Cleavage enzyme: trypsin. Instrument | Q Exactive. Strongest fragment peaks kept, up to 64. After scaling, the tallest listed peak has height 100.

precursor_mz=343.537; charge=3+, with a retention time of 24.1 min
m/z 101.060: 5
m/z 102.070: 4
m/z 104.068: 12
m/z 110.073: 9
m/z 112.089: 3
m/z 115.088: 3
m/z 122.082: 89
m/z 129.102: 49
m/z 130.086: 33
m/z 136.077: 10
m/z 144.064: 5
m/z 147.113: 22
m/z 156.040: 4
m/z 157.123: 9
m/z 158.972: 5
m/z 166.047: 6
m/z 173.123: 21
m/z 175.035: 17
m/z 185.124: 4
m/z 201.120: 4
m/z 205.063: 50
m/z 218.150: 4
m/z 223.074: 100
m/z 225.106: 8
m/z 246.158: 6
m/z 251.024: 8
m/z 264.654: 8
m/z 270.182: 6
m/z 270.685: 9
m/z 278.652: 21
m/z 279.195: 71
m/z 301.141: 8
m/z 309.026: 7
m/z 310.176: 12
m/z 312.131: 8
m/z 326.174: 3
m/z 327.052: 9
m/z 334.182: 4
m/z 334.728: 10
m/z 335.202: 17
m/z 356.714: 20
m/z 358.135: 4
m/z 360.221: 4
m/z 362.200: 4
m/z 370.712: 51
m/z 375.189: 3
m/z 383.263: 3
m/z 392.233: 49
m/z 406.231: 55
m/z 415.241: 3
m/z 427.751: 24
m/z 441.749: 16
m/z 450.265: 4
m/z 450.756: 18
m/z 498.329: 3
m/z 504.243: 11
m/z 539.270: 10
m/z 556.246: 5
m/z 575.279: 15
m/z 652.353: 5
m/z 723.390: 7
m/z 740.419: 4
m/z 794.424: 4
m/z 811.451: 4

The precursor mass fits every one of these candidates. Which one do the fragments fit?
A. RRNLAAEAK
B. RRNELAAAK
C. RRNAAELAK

Candidate B, RRNELAAAK. Count the b and y ions that match: 5 for A, 9 for B and 5 for C.

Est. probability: 99%
Fragment matches: 147.113 = y(1), 218.150 = y(2), 360.221 = y(4), 278.652 = b(4)^2+, 740.419 = b(6), 370.712 = b(6)^2+, 811.451 = b(7), 406.231 = b(7)^2+, 441.749 = b(8)^2+, 129.102 = y(1)-H2O, 130.086 = y(1)-NH3, 201.120 = y(2)-NH3, 427.751 = y(8)-H2O^2+, 539.270 = b(4)-NH3, 652.353 = b(5)-NH3, 723.390 = b(6)-NH3, 362.200 = b(6)-NH3^2+, 794.424 = b(7)-NH3